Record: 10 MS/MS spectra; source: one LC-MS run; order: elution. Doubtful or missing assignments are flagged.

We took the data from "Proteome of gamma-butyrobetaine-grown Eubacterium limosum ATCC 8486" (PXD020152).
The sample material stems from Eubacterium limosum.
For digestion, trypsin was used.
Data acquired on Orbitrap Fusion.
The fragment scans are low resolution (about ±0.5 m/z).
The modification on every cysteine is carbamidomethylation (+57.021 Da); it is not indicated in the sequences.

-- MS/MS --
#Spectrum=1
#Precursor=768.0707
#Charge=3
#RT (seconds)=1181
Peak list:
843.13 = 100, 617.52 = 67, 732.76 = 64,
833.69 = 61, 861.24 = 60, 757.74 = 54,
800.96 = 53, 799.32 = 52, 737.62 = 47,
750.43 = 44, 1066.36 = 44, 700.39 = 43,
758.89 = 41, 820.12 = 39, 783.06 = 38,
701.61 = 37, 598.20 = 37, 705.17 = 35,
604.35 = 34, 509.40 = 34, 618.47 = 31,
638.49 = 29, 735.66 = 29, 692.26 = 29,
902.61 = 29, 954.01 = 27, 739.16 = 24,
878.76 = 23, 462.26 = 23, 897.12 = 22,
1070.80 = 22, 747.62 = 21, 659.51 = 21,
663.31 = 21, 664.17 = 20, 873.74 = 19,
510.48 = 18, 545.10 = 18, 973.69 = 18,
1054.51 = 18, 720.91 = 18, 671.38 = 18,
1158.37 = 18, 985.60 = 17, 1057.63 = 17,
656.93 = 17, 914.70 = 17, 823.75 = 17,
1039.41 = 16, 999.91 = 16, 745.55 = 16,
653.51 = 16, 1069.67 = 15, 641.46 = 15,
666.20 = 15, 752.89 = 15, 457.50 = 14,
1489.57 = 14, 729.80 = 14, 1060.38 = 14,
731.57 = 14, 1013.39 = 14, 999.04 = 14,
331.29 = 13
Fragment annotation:
- y6, 617.52
- y9, 902.61
- y10, 973.69
- y11++, 545.10
- y14++, 732.76
- y15++, 783.06
- y17++, 897.12
- y20++, 1066.36
- b5, 509.40
- b6, 638.49
- b7, 737.62
- b9, 985.60
- b13++, 700.39
- b14++, 757.74
- b16++, 843.13
- b19++, 999.04
- y16-H2O++, 823.75
- y6 isotope, 618.47
What it could be:
* GIPQIEVTFDIDAN(deam)GIVNVSAK with an M+1 precursor	low, 45%
* anything else	low, 55%

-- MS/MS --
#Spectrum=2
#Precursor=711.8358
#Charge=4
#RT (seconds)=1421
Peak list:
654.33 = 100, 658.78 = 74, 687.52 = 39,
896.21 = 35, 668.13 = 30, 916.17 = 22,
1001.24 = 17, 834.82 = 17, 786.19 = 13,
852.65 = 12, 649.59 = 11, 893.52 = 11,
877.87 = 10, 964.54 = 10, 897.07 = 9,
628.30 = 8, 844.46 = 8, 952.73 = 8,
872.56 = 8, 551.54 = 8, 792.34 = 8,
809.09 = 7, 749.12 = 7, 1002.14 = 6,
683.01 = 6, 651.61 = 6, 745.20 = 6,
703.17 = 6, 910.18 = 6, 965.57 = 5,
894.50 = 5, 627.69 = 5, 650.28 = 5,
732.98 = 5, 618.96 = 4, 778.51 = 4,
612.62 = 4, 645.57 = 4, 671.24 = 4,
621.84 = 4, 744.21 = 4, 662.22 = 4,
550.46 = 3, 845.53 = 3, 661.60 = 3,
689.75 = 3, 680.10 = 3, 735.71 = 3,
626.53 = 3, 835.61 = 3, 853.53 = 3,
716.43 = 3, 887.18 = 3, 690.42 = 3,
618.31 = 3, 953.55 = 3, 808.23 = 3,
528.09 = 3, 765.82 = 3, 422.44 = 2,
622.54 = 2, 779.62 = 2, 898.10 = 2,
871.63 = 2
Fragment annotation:
- y4, 422.44
- y5, 550.46
- y6, 649.59
- y7, 778.51
- y8, 893.52
- y9, 964.54
- y15++, 852.65
- y16++, 896.21
- y18++, 1001.24
- y18+++, 668.13
- y22+++, 834.82
- y23+++, 877.87
- y24+++, 916.17
- b6, 716.43
- b7, 844.46
- y7 isotope, 779.62
- b7 isotope, 845.53
- y8 isotope, 894.50
- y9 isotope, 965.57
What it could be:
* VN(deam)EKEDKPLSSEEQEHADEVQFGAK	high, 85%
* anything else	very low, 15%

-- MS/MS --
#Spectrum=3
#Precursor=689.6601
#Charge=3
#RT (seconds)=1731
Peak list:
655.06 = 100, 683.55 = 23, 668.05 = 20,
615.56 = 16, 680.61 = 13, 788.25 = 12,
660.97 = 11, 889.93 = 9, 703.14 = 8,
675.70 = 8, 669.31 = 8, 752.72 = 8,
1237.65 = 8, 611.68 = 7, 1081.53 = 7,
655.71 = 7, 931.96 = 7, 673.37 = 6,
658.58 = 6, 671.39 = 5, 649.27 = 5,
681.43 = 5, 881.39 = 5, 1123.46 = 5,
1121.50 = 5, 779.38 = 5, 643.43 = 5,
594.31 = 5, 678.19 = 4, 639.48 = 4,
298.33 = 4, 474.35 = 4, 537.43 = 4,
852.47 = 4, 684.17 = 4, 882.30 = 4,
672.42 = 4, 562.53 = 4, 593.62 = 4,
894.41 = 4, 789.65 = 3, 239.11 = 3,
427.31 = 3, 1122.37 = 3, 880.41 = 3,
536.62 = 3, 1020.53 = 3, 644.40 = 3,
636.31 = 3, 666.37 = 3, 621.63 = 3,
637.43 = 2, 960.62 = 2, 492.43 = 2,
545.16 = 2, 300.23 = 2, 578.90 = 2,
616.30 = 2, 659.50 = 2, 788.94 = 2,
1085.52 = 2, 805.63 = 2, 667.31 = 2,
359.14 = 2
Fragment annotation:
- y10++, 594.31
- y11++, 668.05
- y12++, 703.14
- y14++, 788.25
- y16++, 881.39
- y17++, 931.96
- y18++, 960.62
- b9, 880.41
- b13-H2O++, 660.97
- prec-H2O+++, 683.55
What it could be:
* FGTGEAVAFDN(deam)IDKAPEER	high, 90%

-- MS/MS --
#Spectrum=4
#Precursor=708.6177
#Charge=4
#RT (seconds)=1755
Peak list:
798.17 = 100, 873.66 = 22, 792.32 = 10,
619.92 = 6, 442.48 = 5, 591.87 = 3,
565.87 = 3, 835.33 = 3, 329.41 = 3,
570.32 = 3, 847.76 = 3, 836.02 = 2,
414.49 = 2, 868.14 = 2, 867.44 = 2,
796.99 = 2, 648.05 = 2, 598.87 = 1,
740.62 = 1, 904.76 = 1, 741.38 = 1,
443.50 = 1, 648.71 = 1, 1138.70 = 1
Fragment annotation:
- y17++, 798.17
- y18++, 847.76
- y25+++, 835.33
- b3, 329.41
- b4, 442.48
- a4, 414.49
- b4 isotope, 443.50
What it could be:
* TLNIPEDKLNVN(deam)GGAIALGHPVGASGCR	low, 60%
* TLNIPEDKLN(deam)VNGGAIALGHPVGASGCR	very low, 10%
* anything else	very low, 30%

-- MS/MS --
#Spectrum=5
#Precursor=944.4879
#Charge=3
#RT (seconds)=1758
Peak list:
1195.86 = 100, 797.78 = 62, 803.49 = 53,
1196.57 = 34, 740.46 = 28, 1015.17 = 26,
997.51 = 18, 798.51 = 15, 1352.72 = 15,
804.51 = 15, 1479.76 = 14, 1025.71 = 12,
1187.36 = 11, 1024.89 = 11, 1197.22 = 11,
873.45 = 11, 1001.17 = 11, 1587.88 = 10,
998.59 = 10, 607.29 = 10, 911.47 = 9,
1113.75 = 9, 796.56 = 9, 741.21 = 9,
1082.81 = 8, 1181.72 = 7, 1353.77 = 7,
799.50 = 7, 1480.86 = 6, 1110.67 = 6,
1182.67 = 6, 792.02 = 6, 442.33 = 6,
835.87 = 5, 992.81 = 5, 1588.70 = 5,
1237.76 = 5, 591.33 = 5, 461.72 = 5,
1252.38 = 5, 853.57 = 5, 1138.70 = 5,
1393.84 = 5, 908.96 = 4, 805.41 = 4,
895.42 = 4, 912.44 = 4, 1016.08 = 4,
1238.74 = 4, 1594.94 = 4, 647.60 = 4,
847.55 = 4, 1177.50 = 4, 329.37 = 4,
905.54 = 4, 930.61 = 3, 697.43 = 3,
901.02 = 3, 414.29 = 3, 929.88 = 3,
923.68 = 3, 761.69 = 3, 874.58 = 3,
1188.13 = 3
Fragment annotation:
- y6, 607.29
- y8, 803.49
- y10, 997.51
- y12, 1181.72
- y12++, 591.33
- y16, 1479.76
- y16++, 740.46
- y17, 1594.94
- y18++, 847.55
- y21++, 1024.89
- y22++, 1082.81
- y24++, 1195.86
- y25++, 1252.38
- y26+++, 873.45
- b4, 442.33
- b8, 911.47
- b10, 1138.70
- b11, 1237.76
- b12, 1352.72
- b20++, 1015.17
- y19-H2O++, 895.42
- a4, 414.29
- y17++ or y24+++, 797.78
- y8 isotope, 804.51
- b8 isotope, 912.44
- y10 isotope, 998.59
- y12 isotope, 1182.67
- b11 isotope, 1238.74
- b12 isotope, 1353.77
- y16 isotope, 1480.86
What it could be:
* TLNIPEDKLNVN(deam)GGAIALGHPVGASGCR	very high, 98%

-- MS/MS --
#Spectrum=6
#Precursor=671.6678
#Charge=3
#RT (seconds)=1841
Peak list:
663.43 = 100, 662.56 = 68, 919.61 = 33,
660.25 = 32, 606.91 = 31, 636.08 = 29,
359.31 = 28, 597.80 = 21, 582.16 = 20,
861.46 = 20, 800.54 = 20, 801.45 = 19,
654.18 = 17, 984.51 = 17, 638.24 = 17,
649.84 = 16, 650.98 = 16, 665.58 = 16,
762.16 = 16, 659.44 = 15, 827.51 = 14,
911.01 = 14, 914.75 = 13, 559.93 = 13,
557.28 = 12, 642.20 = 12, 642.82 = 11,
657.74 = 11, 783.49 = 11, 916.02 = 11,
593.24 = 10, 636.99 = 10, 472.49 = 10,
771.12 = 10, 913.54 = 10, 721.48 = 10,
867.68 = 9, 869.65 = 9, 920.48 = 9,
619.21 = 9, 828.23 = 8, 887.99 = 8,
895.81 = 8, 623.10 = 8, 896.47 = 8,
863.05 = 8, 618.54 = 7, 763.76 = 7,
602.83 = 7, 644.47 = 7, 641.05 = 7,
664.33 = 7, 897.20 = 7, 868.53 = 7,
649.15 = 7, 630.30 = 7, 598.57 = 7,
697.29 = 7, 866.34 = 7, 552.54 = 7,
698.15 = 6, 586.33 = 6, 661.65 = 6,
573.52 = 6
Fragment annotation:
- y3, 359.31
- y4, 472.49
- y7, 800.54
- y18++, 913.54
- b12++, 557.28
- b13++, 606.91
- b15++, 721.48
- b16++, 771.12
- b17++, 827.51
- b18++, 863.05
- b19++, 919.61
- b9-H2O, 866.34
- b8 or y7-NH3, 783.49
- prec-H2O+++, 665.58
What it could be:
* DAGHTVAMTGDGVNDVLALR with an M+1 precursor	very high, 99%

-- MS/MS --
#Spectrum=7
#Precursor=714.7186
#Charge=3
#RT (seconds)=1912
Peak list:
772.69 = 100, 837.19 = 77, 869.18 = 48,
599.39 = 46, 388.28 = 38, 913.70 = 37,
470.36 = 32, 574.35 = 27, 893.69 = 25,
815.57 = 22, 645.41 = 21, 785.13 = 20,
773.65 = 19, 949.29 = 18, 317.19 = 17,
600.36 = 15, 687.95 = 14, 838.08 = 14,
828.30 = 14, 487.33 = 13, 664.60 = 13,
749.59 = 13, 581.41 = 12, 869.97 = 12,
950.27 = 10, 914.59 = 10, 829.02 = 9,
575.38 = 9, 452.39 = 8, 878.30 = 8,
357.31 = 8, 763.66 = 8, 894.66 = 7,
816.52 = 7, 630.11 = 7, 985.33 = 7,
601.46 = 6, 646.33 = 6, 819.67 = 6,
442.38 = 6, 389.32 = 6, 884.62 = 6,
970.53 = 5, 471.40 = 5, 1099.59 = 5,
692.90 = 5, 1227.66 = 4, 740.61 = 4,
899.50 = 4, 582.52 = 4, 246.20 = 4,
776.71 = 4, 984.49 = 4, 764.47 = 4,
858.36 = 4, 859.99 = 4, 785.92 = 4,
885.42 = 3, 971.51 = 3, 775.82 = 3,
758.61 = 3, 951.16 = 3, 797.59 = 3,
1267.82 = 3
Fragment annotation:
- y2, 246.20
- y3, 317.19
- y4, 388.28
- y5, 487.33
- y6, 574.35
- y7, 645.41
- y8, 758.61
- y9, 815.57
- y14++, 630.11
- y17++, 772.69
- y18++, 837.19
- y19++, 893.69
- b4, 357.31
- b5, 470.36
- b6, 599.39
- b15++, 692.90
- b16++, 749.59
- b17++, 785.13
- b20++, 913.70
- b21++, 949.29
- b22++, 984.49
- b5-H2O, 452.39
- b6-H2O, 581.41
- b19-H2O++, 869.18
- a5, 442.38
- b14++ or y15-H2O++, 664.60
- y4 isotope, 389.32
- b5 isotope, 471.40
- y6 isotope, 575.38
- b6-H2O isotope, 582.52
- b6 isotope, 600.36
- y7 isotope, 646.33
- y9 isotope, 816.52
What it could be:
* GSVIIEPTSGN(deam)TGIGLASVAAAR	high, 95%

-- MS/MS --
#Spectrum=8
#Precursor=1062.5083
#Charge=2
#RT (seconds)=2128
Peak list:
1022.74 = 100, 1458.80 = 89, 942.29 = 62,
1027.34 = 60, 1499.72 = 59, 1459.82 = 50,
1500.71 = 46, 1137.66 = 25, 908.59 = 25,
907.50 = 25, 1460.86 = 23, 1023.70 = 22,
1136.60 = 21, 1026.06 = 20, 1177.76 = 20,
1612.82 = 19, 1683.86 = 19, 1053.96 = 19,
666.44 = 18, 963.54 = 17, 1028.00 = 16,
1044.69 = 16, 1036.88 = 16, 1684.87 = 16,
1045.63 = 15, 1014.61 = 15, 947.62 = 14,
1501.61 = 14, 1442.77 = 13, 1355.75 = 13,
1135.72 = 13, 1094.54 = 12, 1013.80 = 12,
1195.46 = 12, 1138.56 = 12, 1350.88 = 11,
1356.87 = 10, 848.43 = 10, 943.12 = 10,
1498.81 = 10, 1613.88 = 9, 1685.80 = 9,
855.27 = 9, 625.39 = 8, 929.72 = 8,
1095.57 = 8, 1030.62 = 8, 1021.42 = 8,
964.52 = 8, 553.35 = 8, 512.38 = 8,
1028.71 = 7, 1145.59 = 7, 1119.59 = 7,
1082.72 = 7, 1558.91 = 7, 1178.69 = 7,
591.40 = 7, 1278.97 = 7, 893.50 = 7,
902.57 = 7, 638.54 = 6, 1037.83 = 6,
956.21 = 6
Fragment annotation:
- y9, 1094.54
- y10, 1195.46
- y11, 1355.75
- y12, 1442.77
- y13, 1499.72
- y14, 1612.82
- y15, 1683.86
- y17++, 956.21
- b5, 512.38
- b6, 625.39
- b9, 929.72
- b10, 1030.62
- b11, 1145.59
- y9 isotope, 1095.57
- y11 isotope, 1356.87
- y13 isotope, 1500.71
- y14 isotope, 1613.88
- y15 isotope, 1684.87
What it could be:
* VNQVAIGSCTN(deam)SSWLDLMK	moderate, 80%
* anything else	very low, 20%

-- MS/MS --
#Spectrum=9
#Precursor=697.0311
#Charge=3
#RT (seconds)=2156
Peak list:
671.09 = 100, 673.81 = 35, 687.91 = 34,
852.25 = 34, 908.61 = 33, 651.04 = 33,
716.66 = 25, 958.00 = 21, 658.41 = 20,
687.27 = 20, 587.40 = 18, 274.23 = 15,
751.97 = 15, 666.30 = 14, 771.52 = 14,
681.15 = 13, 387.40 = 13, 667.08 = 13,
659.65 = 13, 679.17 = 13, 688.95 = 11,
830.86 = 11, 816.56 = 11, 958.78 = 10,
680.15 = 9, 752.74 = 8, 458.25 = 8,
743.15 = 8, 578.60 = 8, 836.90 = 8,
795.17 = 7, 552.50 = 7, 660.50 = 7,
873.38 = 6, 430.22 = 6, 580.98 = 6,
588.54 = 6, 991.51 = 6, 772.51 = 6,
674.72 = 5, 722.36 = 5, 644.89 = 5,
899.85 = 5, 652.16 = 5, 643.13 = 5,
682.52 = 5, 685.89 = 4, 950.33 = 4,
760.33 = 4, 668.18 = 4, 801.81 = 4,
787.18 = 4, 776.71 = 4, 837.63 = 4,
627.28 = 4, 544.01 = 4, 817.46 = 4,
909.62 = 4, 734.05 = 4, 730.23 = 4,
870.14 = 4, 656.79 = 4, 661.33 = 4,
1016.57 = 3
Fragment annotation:
- y2, 274.23
- y3, 387.40
- y4, 458.25
- y5, 587.40
- y6, 658.41
- y7, 771.52
- y16++, 795.17
- y17++, 830.86
- b4, 430.22
- b15++, 716.66
- b16++, 751.97
- b17++, 816.56
- b18++, 852.25
- b19++, 908.61
- b20++, 958.00
- b14-H2O++, 651.04
- y5 isotope, 588.54
- y7 isotope, 772.51
What it could be:
* TNDVAGDGTTTATLLAQ(deam)AIVR	very high, 99%

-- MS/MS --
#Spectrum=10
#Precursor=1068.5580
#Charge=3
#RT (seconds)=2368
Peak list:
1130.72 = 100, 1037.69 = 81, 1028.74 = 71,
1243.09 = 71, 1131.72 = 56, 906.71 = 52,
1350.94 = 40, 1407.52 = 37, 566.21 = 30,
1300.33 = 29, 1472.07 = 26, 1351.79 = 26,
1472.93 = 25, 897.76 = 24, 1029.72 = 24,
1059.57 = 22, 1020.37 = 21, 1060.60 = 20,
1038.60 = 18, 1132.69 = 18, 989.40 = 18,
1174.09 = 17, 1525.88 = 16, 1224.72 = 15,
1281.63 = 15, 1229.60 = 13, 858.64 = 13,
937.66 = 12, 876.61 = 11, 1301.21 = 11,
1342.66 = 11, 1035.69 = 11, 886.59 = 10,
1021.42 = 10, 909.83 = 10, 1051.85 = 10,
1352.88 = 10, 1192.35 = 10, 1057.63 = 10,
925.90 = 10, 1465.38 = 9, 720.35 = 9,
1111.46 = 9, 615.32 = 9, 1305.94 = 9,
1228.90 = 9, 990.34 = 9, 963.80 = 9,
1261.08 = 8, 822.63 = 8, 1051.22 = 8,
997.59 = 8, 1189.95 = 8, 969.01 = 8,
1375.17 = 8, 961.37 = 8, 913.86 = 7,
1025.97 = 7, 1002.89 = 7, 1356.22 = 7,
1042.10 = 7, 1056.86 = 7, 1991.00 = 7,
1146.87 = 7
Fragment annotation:
- y10, 1130.72
- y11, 1229.60
- y11++, 615.32
- y22++, 1243.09
- y23++, 1300.33
- y24++, 1350.94
- y25++, 1407.52
- y26++, 1472.07
- b6, 720.35
- b16++, 937.66
- b18++, 1037.69
- b21++, 1192.35
- y16-H2O++, 906.71
- b18-H2O++, 1028.74
- y10 isotope, 1131.72
What it could be:
* NFEITDPESLDILKEETVPVLFN(deam)ALVEK	moderate, 80%
* anything else	very low, 20%